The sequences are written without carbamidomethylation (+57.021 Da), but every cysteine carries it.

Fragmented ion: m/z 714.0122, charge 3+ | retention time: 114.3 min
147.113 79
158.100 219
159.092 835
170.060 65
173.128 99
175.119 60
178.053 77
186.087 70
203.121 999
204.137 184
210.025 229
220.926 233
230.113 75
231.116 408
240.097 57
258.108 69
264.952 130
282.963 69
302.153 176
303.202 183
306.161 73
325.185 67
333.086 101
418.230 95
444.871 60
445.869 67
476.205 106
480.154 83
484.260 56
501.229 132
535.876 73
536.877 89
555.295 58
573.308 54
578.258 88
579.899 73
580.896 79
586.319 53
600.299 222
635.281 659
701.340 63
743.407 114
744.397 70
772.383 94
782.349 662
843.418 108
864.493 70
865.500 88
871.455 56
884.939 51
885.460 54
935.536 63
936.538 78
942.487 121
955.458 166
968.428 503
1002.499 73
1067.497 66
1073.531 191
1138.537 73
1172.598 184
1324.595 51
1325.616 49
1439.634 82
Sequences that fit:
1. MVAASIKDGEAVWFGCDVGK: 0.99
PTMs: only the fixed ones
Molecular formula: C94H146N24O29S2
Theoretical neutral mass: 2139.0129 Da
Matched intensity: 65%
Protein: Bleomycin hydrolase (BLMH, Q13867)
Protein positions: 311-330
Protein's organism: Homo sapiens
Marked peaks: 147.113 (y1+) | 204.137 (y2+) | 303.202 (y3+) | 418.230 (y4+) | 578.258 (y5+) | 635.281 (y6+) | 782.349 (y7+) | 968.428 (y8+) | 1067.497 (y9+) | 1138.537 (y10+) | 1324.595 (y12+) | 1439.634 (y13+) | 955.458 (y18++) | 231.116 (b2+) | 302.153 (b3+) | 573.308 (b6+) | 1002.499 (b10+) | 1073.531 (b11+) | 1172.598 (b12+) | 476.205 (y8-NH3++) | 555.295 (b6-H2O+) | 203.121 (a2+) | 230.113 (internal AAS) | 240.097 (internal GEA-H2O) | 258.108 (internal GEA) | 333.086 (internal GCD) | 480.154 (internal FGCD) | 159.092 (imm W)

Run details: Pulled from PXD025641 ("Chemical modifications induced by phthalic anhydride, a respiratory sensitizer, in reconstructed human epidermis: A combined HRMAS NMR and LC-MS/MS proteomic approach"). Sample organism: Homo sapiens. Recorded for this sample: material: reconstructed human epidermis. Proteins were cut into peptides with trypsin. Instrument | Q Exactive HF.